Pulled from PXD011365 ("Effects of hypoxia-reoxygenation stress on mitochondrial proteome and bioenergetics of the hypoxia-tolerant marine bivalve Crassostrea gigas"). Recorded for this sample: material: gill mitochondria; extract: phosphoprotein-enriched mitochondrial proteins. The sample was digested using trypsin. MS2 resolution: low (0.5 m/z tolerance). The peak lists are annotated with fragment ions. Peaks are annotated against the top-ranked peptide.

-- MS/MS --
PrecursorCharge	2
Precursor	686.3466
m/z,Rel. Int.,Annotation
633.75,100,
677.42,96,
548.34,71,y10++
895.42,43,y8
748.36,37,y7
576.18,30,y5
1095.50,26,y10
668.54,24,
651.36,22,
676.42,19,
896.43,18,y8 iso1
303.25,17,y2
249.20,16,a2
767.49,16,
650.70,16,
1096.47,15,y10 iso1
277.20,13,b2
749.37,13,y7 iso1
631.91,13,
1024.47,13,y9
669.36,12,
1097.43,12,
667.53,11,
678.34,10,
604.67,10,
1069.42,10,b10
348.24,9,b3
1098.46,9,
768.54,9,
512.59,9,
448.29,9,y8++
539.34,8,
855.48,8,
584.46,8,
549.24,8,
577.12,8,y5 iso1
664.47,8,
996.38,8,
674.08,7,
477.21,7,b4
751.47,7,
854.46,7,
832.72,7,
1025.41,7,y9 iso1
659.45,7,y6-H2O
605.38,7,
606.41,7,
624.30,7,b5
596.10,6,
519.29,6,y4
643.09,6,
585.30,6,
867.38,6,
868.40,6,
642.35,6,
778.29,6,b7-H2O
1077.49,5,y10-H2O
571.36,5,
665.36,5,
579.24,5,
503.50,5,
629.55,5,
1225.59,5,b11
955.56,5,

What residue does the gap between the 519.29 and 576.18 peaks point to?
It works out to 56.89, which fits glycine (G) (residue mass 57.02).

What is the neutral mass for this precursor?
The calculation (m/z − 1.00728) × 2 returns 1370.679 Da.

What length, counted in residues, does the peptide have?
12 amino acid residues.

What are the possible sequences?
1. YLAEFATGTDRK, secure

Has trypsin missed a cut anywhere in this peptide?
1 altogether: after R11.

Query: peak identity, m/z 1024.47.
At m/z 1024.47: y9, corresponding to the last 9 residues (EFATGTDRK), charge 1+.